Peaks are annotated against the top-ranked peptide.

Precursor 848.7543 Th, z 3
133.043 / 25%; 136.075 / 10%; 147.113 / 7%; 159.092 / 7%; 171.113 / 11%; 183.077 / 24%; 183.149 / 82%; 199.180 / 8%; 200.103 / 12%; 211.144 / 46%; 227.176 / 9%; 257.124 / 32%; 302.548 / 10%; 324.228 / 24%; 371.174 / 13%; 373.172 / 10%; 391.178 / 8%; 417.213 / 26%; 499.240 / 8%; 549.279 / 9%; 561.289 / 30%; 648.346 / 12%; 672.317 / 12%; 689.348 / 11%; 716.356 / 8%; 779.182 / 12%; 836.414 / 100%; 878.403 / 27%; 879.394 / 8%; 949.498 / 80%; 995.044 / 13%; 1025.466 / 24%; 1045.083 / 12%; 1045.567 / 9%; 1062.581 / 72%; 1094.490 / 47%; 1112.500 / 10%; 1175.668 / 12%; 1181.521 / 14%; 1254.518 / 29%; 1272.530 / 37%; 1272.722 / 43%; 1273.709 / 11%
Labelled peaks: 147.113 y1 +K, 391.178 y3 +ED, 561.289 y5 +GL, 689.348 y6 +Q, 836.414 y7 +F, 949.498 y8 +I, 1062.581 y9 +I, 1175.668 y10 +I, 1272.722 y11 +P, 549.279 b5, 648.346 b6 +V, 878.403 b8 +DD, 1025.466 b9 +F, 1112.500 b10 +S, 1272.530 b11 +C(+57.02), 373.172 y3-H2O, 672.317 y6-NH3, 1045.567 y9-NH3, 1094.490 b10-H2O, 1254.518 b11-H2O, 171.113 int GL, 183.149 int PI-CO, 199.180 int II-CO, 211.144 int PI, 227.176 int II, 324.228 int PII, 371.174 int C(+57.02)PI, 133.043 immonium C(cam)
Candidate: SPINHVDDFSC(+57.02)PIIIFQGLEDK
Probability correct: 0.99
Calculated monoisotopic mass: 2543.2366 Da; Precursor error: +1.7 ppm; Intensity explained: 79%; Bonds covered: 14 of 21; Protein: Dipeptidyl peptidase family member 6 (KK1_025962, A0A151SBT8); Location: 542-563; Organism: Cajanus cajan; Observed mass: 2543.241 Da

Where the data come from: The sample derives from Cajanus cajan. The sample: material: leaf. Digestion: trypsin. Instrument = Q Exactive HF.